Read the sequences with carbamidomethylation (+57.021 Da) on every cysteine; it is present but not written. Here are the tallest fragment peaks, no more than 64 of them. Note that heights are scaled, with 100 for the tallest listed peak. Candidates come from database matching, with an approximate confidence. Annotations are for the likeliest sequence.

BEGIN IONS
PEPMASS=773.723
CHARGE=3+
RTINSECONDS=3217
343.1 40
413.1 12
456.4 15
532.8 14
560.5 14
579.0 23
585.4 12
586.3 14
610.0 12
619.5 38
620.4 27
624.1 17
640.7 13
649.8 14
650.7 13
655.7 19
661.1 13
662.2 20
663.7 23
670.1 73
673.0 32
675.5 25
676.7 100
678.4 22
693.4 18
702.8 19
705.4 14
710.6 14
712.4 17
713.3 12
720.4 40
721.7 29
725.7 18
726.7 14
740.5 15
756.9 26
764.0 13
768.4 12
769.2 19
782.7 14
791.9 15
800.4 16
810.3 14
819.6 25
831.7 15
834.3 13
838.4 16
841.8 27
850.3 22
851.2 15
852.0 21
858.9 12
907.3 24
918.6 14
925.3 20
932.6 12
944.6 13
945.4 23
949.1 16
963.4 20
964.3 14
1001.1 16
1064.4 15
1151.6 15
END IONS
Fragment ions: 343.1 y3 +PAR; 456.4 y4 +L; 619.5 y5 +Y; 720.4 y6 +T; 963.4 y8 +NE; 1064.4 y9 +T; 1151.6 y10 +S; 819.6 y16(2+); 838.4 b9; 925.3 b10 +S; 800.4 b17(2+); 932.6 b19(2+) +TY; 945.4 y8-18; 907.3 b10-18; 964.3 y8 iso1
Peptide: KQGPVATGVSGDASTNETYLPAR, strong, 90%
Mods: none | Elemental formula: C98H159N29O36 | Explained intensity: 25% | Bond coverage: 10 of 22 | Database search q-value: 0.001 | Measured neutral mass: 2318.147 Da | Residues whose order the peaks leave open: K1-T7, G8-V9, G11-A13, N16-E17, P21-R23

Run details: This sample is of Homo sapiens origin. Conditions of this sample: strain: HEK293 Flp-In T-REx; material: centrosome-nucleus complexes; extract: streptavidin pull-down (BioID). Cleaved with trypsin. Tandem mass spectra were obtained on Orbitrap Fusion by means of CID fragmentation. MS2 resolution: low (0.5 m/z tolerance).